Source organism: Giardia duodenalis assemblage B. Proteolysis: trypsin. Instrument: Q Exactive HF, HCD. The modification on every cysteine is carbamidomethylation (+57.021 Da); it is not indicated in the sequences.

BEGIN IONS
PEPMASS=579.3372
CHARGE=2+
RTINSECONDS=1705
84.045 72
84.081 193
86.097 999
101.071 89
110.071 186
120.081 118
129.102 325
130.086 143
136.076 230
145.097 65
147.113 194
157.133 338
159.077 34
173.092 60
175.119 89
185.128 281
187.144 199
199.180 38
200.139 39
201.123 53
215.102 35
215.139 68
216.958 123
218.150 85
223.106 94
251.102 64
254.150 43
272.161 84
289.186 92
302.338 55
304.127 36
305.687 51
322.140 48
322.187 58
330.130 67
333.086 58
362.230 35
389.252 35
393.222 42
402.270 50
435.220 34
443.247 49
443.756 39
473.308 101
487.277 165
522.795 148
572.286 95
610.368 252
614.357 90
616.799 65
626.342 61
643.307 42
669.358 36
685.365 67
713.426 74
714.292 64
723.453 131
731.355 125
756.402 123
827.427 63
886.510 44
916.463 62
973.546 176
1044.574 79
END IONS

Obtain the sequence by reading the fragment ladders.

The precursor has m/z 579.3372 and charge 2+, which gives a neutral mass of 1156.660 Da.

With water plus a proton (19.018) as the starting point, the y ladder from the C-terminus reads:
y1 147.113: +128.095 = K
y2 218.150: +71.037 = A
y3 289.186: +71.036 = A
y4 402.270: +113.084 = L/I
y5 473.308: +71.038 = A
y6 610.368: +137.060 = H
y7 723.453: +113.085 = L/I
y8 886.510: +163.057 = Y
y9 973.546: +87.036 = S
y10 1044.574: +71.028 = A
Delta mass, final y ion to intact peptide (MH+): 113.09 = L/I

b series, read from the N-terminus, beginning at a proton (1.007):
b2 185.128: +184.121 = maybe A + L/I; order not shown
b3 272.161: +87.033 = S
b4 435.220: +163.059 = Y
b6 685.365: +250.145 = maybe H + L/I; order not shown
b7 756.402: +71.037 = A

The peptide assignment is IASYLHAIAAK, for which the calculated mass is 1156.660 Da. Caveat: nothing in these steps tells L from I.

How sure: 99%
Fragment assignments:
y1: 147.113
y2: 218.150
y3: 289.186
y4: 402.270
y5: 473.308
y6: 610.368
y6++: 305.687
y7: 723.453
y7++: 362.230
y8: 886.510
y8++: 443.756
y9: 973.546
y9++: 487.277
y10: 1044.574
y10++: 522.795
b2: 185.128
b3: 272.161
b4: 435.220
b6: 685.365
b7: 756.402
y1-H2O: 129.102
y1-NH3: 130.086
y2-H2O: 200.139
y2-NH3: 201.123
b3-H2O: 254.150
a2: 157.133
AS internal: 159.077
SY-CO internal: 223.106
SY internal: 251.102
ASY-H2O internal: 304.127
ASY internal: 322.140
LHA internal: 322.187
HAIA internal: 393.222
Imm-K-NH3: 84.081
Imm-L/I: 86.097
Imm-H: 110.071
Imm-Y: 136.076